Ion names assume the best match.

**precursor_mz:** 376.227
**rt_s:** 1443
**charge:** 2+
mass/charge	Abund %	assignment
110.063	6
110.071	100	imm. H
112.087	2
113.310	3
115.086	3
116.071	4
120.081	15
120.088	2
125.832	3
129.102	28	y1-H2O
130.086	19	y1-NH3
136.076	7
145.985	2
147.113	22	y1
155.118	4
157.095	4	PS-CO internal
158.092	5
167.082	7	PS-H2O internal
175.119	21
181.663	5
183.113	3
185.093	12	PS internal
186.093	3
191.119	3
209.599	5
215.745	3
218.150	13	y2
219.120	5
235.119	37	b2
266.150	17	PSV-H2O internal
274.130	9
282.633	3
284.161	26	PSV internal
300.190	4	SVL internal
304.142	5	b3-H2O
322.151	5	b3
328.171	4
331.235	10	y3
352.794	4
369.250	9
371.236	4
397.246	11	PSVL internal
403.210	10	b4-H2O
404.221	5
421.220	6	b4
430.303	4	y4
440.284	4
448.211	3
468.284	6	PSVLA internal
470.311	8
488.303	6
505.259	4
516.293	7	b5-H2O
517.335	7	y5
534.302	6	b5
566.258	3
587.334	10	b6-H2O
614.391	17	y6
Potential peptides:
* HPSVLAK, probability 99%
Monoisotopic mass: 750.4388 Da
Share of listed intensity explained: 70%
Backbone bonds with an ion: 6 of 6
Source protein: Conserved protein (Rv0791c, I6X9T8)
Position in protein: 119-125
Taxon: Mycobacterium tuberculosis
Precursor neutral mass: 750.439 Da
Order taken from the database: none

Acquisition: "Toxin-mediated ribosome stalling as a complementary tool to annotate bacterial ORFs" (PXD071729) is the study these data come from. The sample was obtained from Mycobacterium tuberculosis H37Rv. Protease: trypsin. Instrument for these spectra: Orbitrap Eclipse.